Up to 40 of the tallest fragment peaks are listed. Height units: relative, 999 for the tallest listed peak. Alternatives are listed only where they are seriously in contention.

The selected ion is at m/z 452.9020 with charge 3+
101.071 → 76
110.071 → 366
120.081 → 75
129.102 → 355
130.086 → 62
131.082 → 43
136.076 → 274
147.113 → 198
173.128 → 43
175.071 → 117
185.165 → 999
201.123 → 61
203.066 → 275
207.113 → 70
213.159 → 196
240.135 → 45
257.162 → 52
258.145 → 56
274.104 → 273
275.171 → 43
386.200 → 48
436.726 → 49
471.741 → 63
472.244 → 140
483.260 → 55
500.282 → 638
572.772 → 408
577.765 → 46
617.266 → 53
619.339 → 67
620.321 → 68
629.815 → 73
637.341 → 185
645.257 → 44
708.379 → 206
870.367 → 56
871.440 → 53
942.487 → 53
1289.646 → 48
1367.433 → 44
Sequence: VLSDAYAHPQQK (99%)
Theoretical neutral mass: 1355.6834 Da
Mass error: +0.6 ppm
Backbone bonds with an ion: 8 of 11
Protein: Tumor necrosis factor receptor type 1-associated DEATH domain protein (TRADD, Q15628)
Protein positions: 27-38
Taxon: Homo sapiens
Precursor neutral mass: 1355.684 Da
Interpreted peaks: imm(Q) at 101.071 | imm(H) at 110.071 | y_1-H2O at 129.102 | y_1-NH3 at 130.086 | imm(Y) at 136.076 | y_1 at 147.113 | int. LS-CO at 173.128 | int. SD-CO at 175.071 | a_2 at 185.165 | int. LS at 201.123 | int. SD at 203.066 | b_2 at 213.159 | y_2-H2O at 257.162 | y_2-NH3 at 258.145 | int. SDA at 274.104 | y_2 at 275.171 | y_3-NH3 at 386.200 | y_8²⁺ at 471.741 | y_4-NH3 at 483.260 | y_4 at 500.282 | y_10²⁺ at 572.772 | y_5 at 637.341 | y_6 at 708.379 | y_7 at 871.440

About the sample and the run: organism=Homo sapiens. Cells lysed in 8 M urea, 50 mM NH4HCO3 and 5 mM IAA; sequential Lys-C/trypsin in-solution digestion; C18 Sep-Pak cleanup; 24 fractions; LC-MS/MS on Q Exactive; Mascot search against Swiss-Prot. Sample conditions: run type: fraction series; strain: Hep3B; material: cells; health: hepatocellular carcinoma; method: Q Exactive, data-dependent LC-MS/MS; fraction: fraction 24. The spectra were recorded with HCD fragmentation.